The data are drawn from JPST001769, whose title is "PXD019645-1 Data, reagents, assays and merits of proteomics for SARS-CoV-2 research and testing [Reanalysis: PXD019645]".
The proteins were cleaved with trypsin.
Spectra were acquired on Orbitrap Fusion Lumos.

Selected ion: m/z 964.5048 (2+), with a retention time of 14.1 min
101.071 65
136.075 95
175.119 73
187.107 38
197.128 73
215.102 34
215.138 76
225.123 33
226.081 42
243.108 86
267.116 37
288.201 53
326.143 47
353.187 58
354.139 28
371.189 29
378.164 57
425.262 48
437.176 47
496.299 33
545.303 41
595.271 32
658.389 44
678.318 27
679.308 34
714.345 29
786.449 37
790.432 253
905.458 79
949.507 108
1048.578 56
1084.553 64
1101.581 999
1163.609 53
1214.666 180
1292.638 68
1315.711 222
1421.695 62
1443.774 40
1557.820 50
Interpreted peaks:
mz,ion
175.12,y1
288.20,y2
425.26,y3
496.30,y4
790.43,y6
905.46,y7
1101.58,y9
1214.67,y10
1315.71,y11
1443.77,y12
1557.82,y13
371.19,b3
714.35,b6
1084.55,y9-NH3
225.12,b2-H2O
353.19,b3-H2O
215.14,a2
187.11,internal VD-CO
197.13,internal PV
215.10,internal VD
243.11,internal QN
101.07,immonium Q
What it could be:
1) EIQNQTLPVDFFAHLR (very high, 99%)
Calculated monoisotopic mass: 1926.9952 Da | Matched intensity: 74% | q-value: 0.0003 | Neutral mass: 1926.995 Da